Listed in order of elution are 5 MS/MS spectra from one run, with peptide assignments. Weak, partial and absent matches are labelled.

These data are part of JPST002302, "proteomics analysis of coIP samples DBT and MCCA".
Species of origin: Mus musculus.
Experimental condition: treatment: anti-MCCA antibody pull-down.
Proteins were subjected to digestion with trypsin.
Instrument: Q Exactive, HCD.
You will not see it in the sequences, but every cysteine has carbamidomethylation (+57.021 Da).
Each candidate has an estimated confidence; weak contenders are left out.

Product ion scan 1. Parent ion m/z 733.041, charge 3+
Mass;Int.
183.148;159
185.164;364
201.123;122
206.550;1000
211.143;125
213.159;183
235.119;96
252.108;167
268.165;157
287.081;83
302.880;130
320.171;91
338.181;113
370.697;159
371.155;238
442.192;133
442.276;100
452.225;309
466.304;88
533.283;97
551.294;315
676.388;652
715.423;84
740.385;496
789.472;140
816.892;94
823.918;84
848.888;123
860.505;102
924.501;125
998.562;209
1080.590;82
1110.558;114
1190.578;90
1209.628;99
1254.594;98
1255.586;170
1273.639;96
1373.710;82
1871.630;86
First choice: VTHNVPIYEGYALPHAIM(ox)R (confidence 80%) / VTHNVPIYEGYALP(ox)HAIMR (confidence 10%)
Annotation, assuming the first: {"y6-CH4SO": 676.388, "y6": 740.385, "b5": 551.294, "b4": 452.225, "y6++": 370.697, "y7-CH4SO": 789.472, "b8": 924.501, "b2": 201.123, "b10": 1110.558, "b3": 338.181, "y8-CH4SO": 860.505, "y4-CH4SO": 442.276, "b5-H2O": 533.283, "b3-H2O": 320.171, "y14++": 823.918, "y10-CH4SO": 1080.590}

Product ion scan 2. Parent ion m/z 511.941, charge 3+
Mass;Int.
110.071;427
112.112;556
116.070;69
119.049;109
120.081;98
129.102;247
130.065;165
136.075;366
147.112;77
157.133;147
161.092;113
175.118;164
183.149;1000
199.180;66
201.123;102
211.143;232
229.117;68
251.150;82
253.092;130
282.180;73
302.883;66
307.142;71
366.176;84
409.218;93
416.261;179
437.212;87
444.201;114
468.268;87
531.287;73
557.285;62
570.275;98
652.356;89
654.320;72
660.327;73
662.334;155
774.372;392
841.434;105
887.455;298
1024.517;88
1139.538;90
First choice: (+26)-ALAIDHLNEDQLR (confidence 80%)
Annotation: {"a2": 183.149, "imm(H)": 110.071, "y6": 774.372, "y7": 887.455, "b2": 211.143, "y3": 416.261, "y1": 175.118, "y11++": 662.334, "int DH": 253.092, "int ID-CO": 201.123, "y9++": 570.275, "y9": 1139.538, "y8": 1024.517, "int AIDH": 437.212, "int IDH": 366.176, "int HL": 251.150, "y5": 660.327, "b3": 282.180, "y4": 531.287, "int ID": 229.117}

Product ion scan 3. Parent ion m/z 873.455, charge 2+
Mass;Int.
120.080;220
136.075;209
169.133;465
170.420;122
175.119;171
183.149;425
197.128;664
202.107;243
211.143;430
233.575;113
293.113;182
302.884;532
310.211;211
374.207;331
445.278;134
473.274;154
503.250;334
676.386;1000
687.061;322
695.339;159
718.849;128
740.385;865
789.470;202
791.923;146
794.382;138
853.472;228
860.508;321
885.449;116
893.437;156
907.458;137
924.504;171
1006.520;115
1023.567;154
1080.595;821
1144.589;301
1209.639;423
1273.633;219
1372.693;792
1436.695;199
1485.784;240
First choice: VPIYEGYALPHAIM(ox)R (confidence 85%) / VPIYEGYALP(ox)HAIMR (confidence 10%)
Elemental formula: C81H124N20O21S | Order not fixed by the main ion series: V1-P2, G6-Y7, P10-M14
Annotation, assuming the first: {"y6-CH4SO": 676.386, "y6": 740.385, "y10-CH4SO": 1080.595, "y12-CH4SO": 1372.693, "b2": 197.128, "a2": 169.133, "y11-CH4SO": 1209.639, "int PIYE": 503.250, "int PIY": 374.207, "y8-CH4SO": 860.508, "y10": 1144.589, "y13-CH4SO": 1485.784, "y7": 853.472, "y11": 1273.633, "b3": 310.211, "imm(Y)": 136.075, "y7-CH4SO": 789.470, "y12": 1436.695, "y1": 175.119, "y8": 924.504, "b8": 893.437, "y9-CH4SO": 1023.567, "b4": 473.274, "a4": 445.278, "y12++": 718.849, "b9": 1006.520}

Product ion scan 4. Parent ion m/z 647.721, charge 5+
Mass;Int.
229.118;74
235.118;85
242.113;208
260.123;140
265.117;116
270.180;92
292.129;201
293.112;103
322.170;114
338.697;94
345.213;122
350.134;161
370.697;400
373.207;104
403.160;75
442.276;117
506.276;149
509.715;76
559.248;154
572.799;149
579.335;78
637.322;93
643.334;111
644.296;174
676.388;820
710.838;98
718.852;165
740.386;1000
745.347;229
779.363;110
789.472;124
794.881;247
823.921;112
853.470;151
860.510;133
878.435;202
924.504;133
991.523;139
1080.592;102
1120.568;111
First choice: TTGIVLDSGDGVTHNVPIYEGYALPHAIM(ox)R and a sodium ion in place of a proton (+21.982 Da), position not fixed by the fragments (confidence 40%)
Annotation: {"y6": 740.386, "y6-CH4SO": 676.388, "y6++": 370.697, "b16++": 794.881, "b15++": 745.347, "b3-H2O": 242.113, "int GYA": 292.129, "y12++": 718.852, "int YEG": 350.134, "y7": 853.470, "y4": 506.276, "y10++": 572.799, "b3": 260.123, "y8-CH4SO": 860.510, "y8": 924.504, "y7-CH4SO": 789.472, "a4": 345.213, "y4-CH4SO": 442.276, "int YE-CO": 265.117, "y5++": 322.170, "y14++": 823.921, "y5": 643.334, "b4": 373.207, "int YE": 293.112, "y10-CH4SO": 1080.592, "y6-CH4SO++": 338.697, "y11++": 637.322, "int GIV": 270.180, "int PH": 235.118, "y5-CH4SO": 579.335}

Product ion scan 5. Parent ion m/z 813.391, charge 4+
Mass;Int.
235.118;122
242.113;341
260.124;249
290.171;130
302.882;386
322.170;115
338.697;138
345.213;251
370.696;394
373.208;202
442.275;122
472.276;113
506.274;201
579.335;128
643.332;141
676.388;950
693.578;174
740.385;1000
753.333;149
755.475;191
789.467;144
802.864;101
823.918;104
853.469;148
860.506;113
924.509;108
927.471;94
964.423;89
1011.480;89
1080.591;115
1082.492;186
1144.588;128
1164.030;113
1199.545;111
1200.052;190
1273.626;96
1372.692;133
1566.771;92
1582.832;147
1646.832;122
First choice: TTGIVLDSGDGVTHNVPIYEGYALPHAIM(ox)R with a calcium ion in place of two protons (+37.947 Da); the site is not settled (confidence 40%)
Annotation: {"y6": 740.385, "y6-CH4SO": 676.388, "y6++": 370.696, "b3-H2O": 242.113, "a4": 345.213, "b3": 260.124, "b4": 373.208, "y4": 506.274, "b23++ iso1": 1200.052, "b21++": 1082.492, "b15++": 753.333, "y7": 853.469, "y14-CH4SO": 1582.832, "y7-CH4SO": 789.467, "y5": 643.332, "y6-CH4SO++": 338.697, "y12-CH4SO": 1372.692, "y5-CH4SO++": 290.171, "y5-CH4SO": 579.335, "y10": 1144.588, "y4-CH4SO": 442.275, "y14": 1646.832, "int PH": 235.118, "y5++": 322.170, "y10-CH4SO": 1080.591, "y8-CH4SO": 860.506, "b22++": 1164.030, "b5": 472.276, "b23++": 1199.545, "y8": 924.509, "y14++": 823.918, "b16++": 802.864, "y11": 1273.626}